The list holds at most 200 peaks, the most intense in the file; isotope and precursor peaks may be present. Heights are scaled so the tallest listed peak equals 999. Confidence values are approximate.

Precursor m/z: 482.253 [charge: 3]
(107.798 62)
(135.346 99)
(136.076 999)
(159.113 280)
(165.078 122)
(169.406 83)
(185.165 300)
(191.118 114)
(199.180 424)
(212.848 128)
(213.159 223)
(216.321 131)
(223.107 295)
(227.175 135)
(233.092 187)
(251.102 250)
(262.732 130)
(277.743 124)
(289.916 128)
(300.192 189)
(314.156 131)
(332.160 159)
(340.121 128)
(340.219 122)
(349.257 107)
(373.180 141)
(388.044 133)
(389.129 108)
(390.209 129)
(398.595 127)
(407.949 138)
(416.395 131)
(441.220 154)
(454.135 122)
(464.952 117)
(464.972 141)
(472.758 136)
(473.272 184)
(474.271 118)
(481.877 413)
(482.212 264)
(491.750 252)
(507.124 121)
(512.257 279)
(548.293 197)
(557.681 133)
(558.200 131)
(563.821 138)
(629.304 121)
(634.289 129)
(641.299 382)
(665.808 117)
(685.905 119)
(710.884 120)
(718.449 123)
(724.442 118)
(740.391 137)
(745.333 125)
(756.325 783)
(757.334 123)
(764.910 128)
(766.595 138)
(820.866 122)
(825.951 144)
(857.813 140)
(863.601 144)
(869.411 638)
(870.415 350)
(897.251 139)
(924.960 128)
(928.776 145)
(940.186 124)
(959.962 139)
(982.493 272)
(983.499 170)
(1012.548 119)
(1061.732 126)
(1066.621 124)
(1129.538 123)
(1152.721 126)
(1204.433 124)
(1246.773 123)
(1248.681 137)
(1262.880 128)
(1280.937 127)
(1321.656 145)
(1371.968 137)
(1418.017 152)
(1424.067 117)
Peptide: YSVIILDEAHER (prob. 99%)
Share of listed intensity explained: 36% | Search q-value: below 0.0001 | Residues whose order the peaks leave open: Y1-S2, H10-R12
Peaks accounted for: imm Y (136.076) | y6 (756.325) | y7 (869.411) | y5 (641.299) | y7 13C (870.415) | a2 (223.107) | y4 (512.257) | y8 (982.493) | y8(2+) (491.750) | b2 (251.102) | y9(2+) (548.293) | int(SVI) (300.192) | b2-H2O (233.092) | y8 13C (983.499) | b3-H2O (332.160) | y3 (441.220) | y6 13C (757.334)

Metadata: The sample was prepared from Chlamydomonas reinhardtii. Sample conditions: material: soluble secretome of mating gametes; extract: SDS-PAGE gel slice, tryptic digest. The enzyme used for digestion was trypsin. The peptides were measured on Orbitrap Fusion.